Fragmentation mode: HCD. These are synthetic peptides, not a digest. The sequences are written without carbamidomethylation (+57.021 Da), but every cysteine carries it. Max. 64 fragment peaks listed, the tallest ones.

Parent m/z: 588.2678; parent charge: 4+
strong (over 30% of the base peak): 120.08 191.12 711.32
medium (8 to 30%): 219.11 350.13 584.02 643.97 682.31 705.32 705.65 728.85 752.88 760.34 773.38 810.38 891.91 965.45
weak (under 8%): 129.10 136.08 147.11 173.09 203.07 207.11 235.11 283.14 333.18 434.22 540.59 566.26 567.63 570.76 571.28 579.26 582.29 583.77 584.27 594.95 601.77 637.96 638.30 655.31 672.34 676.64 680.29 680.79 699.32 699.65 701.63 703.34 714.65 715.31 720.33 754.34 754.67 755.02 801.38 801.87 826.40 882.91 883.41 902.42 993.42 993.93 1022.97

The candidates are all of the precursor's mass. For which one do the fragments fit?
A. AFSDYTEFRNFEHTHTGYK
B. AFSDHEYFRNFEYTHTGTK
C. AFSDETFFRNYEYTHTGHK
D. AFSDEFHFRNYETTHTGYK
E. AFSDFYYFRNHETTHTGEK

Chosen: E (AFSDFYYFRNHETTHTGEK).

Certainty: very strong, 99%
Fragment matches: {"y1": 147.11, "y3": 333.18, "y4": 434.22, "y5": 571.28, "y6": 672.34, "y7": 773.38, "y8": 902.42, "y11(2+)": 655.31, "y12(2+)": 728.85, "y13(2+)": 810.38, "y13(3+)": 540.59, "y14(2+)": 891.91, "y14(3+)": 594.95, "y15(2+)": 965.45, "y15(3+)": 643.97, "y16(2+)": 1022.97, "y16(3+)": 682.31, "y17(3+)": 711.32, "y18(3+)": 760.34, "b2": 219.11, "y1-H2O": 129.10, "y12-NH3(2+)": 720.33, "y13-H2O(2+)": 801.38, "y13-NH3(2+)": 801.87, "y14-H2O(2+)": 882.91, "y14-NH3(2+)": 883.41, "a2": 191.12, "prec-H2O(4+)": 583.77, "prec-NH3(4+)": 584.02, "int. SD": 203.07, "int. FS-CO": 207.11, "int. FS": 235.11, "int. FSD": 350.13, "imm. F": 120.08, "imm. Y": 136.08, "prec-NH3(4+)+i": 584.27}